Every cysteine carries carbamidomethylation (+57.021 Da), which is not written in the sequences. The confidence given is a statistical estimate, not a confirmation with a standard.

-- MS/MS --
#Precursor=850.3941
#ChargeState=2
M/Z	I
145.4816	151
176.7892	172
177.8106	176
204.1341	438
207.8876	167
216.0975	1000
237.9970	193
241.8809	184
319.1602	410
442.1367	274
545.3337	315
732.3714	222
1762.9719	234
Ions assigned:
y2 +GK: 204.1341
y3 +D: 319.1602
y5 +LI: 545.3337
b2 +SQ: 216.0975
Best match: SQENEDFFSALIDGK (prob. 0.90)
Modifications: none; Precursor error: -0.0 ppm; Share of listed intensity explained: 55%; Backbone bonds with an ion: 4 of 14; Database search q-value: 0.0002; Species: Caenorhabditis elegans; Measured neutral mass: 1698.774 Da

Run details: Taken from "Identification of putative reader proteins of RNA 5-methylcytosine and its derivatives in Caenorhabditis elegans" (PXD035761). The sample material stems from Caenorhabditis elegans. Conditions of this sample: material: whole worm lysate, RNA bait pulldown; time: gravid adult; medium: NGM plates with E. coli HB101. Digest: trypsin. Acquisition was done on Q Exactive. Peaks come from MaxQuant's processed lists, in which most multiply charged fragments are given as 1+.